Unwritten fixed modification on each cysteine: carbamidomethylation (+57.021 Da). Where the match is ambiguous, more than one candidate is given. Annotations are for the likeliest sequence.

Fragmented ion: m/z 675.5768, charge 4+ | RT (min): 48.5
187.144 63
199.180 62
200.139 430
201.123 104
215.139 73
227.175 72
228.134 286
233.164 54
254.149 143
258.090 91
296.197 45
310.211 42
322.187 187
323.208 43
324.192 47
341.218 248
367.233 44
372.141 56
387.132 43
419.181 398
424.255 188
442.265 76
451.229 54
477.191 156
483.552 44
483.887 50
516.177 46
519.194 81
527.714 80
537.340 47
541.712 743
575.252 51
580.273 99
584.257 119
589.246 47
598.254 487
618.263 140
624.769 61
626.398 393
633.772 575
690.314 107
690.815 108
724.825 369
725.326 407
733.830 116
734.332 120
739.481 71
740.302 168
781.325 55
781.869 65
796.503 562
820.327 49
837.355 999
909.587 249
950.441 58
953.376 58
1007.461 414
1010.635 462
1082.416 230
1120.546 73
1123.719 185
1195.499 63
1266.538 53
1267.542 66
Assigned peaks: y2 +FR = 322.187, y3 +E = 451.229, y4 +E = 580.273, y5 +C = 740.302, y6 +P = 837.355, y6²⁺ = 419.181, y7 +L = 950.441, y8 +G = 1007.461, y9 +L = 1120.546, b4 = 519.194, b5 +V = 618.263, b6 +Y = 781.325, b8 +GD = 953.376, b8²⁺ = 477.191, b9 +E = 1082.416, b9²⁺ = 541.712, b10 +I = 1195.499, b10²⁺ = 598.254, b11 +A = 1266.538, b11²⁺ = 633.772, b12²⁺ +L = 690.314, b13²⁺ +S = 733.830, b3-H2O = 372.141, b10-H2O²⁺ = 589.246, b11-H2O²⁺ = 624.769, b13-H2O²⁺ = 724.825, internal LL-CO = 199.180, internal LS = 201.123, internal LL = 227.175, internal PC = 258.090, internal PCE = 387.132, internal PCEE = 516.177, b12²⁺ 13C = 690.815, b13-H2O²⁺ 13C = 725.326, b13²⁺ 13C = 734.332, b11 13C = 1267.542
Top hit: HDHEVYGDEIALSLLGLPCEEFR
How sure: 99%
Other candidates: none
Error: +3.1 ppm | Bonds covered: 17 of 22 | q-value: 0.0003 | Measured neutral mass: 2698.278 Da | Residues whose order the peaks leave open: H1-E4, G7-D8, F22-R23

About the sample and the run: Proteins were subjected to digestion with trypsin. Mass spectrometer Q Exactive, fragmentation HCD.